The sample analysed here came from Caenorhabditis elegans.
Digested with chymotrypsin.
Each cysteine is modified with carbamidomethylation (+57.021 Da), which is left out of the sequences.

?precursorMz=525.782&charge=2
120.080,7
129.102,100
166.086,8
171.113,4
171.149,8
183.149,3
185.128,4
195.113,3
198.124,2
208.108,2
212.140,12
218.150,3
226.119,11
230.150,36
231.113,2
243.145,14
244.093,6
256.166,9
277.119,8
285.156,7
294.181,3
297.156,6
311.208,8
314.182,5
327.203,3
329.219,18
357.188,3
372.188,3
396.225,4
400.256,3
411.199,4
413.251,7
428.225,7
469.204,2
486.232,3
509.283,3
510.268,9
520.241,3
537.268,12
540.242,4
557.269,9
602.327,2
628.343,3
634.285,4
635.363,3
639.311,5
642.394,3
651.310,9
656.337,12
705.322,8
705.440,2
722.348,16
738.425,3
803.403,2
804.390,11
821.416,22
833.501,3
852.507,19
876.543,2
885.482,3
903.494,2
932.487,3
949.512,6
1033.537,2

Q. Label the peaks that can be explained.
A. 166.086 is y1 +F | 537.268 is y4 +KNE | 651.310 is y5 +N | 722.348 is y6 +A | 821.416 is y7 +V | 949.512 is y8 +K | 230.150 is b2 +TK | 329.219 is b3 +V | 400.256 is b4 +A | 642.394 is b6 +NK | 885.482 is b8 +NE | 277.119 is y2-H2O | 520.241 is y4-NH3 | 634.285 is y5-NH3 | 705.322 is y6-NH3 | 803.403 is y7-H2O | 804.390 is y7-NH3 | 932.487 is y8-NH3 | 212.140 is b2-H2O | 311.208 is b3-H2O | 738.425 is b7-H2O | 285.156 is VAN internal | 314.182 is ANK internal | 357.188 is NKN internal | 372.188 is KNE internal | 413.251 is KVAN internal | 428.225 is ANKN internal | 486.232 is NKNE internal | 120.080 is immonium F

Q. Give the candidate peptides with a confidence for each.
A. TKVANKNEF
Confidence in the match: 99%